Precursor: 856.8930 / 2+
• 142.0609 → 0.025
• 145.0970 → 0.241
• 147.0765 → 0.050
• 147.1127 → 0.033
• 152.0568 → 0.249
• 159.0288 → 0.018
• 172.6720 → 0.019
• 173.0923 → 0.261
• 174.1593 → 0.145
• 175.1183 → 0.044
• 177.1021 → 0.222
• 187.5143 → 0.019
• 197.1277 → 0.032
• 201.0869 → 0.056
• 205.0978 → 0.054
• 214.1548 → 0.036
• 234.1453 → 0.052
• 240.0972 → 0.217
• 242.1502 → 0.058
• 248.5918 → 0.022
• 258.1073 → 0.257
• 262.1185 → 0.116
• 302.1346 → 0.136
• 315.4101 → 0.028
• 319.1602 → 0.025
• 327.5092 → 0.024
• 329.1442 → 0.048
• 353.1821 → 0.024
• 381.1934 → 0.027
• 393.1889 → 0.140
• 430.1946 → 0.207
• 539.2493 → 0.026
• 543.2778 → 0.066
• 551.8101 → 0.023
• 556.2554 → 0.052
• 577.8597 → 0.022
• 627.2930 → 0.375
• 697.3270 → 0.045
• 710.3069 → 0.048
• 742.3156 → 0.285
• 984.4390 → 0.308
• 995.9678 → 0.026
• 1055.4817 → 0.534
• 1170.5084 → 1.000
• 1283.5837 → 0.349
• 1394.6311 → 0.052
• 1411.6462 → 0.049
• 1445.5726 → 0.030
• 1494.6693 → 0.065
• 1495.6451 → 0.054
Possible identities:
1. TAEQLDAELDAYMSR	very strong
PTMs: none | Formula: C71H113N19O28S | Calculated mass: 1711.7723 Da | Intensity explained: 77% | Organism: Caenorhabditis elegans | Precursor neutral mass: 1711.771 Da | Order not shown by the fragments: T1-A2, E8-L9, M13-S14
Peak annotations: 145.0970 -> a2; 173.0923 -> b2; 175.1183 -> y1; 201.0869 -> AE internal; 214.1548 -> QL-CO internal; 240.0972 -> EQ-H2O internal; 242.1502 -> QL internal; 258.1073 -> EQ internal; 302.1346 -> b3; 329.1442 -> AEQ internal; 393.1889 -> y3; 430.1946 -> b4; 543.2778 -> b5; 556.2554 -> y4; 627.2930 -> y5; 697.3270 -> y12-H2O 2+; 742.3156 -> y6; 984.4390 -> y8; 1055.4817 -> y9; 1170.5084 -> y10; 1283.5837 -> y11; 1394.6311 -> y12-NH3; 1411.6462 -> y12

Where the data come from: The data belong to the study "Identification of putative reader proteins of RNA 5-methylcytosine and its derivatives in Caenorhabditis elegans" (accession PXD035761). The sample was taken from Caenorhabditis elegans. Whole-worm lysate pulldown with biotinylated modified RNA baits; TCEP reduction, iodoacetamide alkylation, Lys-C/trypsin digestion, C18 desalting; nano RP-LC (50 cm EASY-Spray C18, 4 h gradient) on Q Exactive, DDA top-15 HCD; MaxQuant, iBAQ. Conditions of this sample: material: whole worm lysate, RNA bait pulldown; time: gravid adult; medium: NGM plates with E. coli HB101. Cleavage enzyme: trypsin. Acquisition instrument: Q Exactive. The peak lists were processed by MaxQuant, which moves fragments of known charge to their 1+ m/z.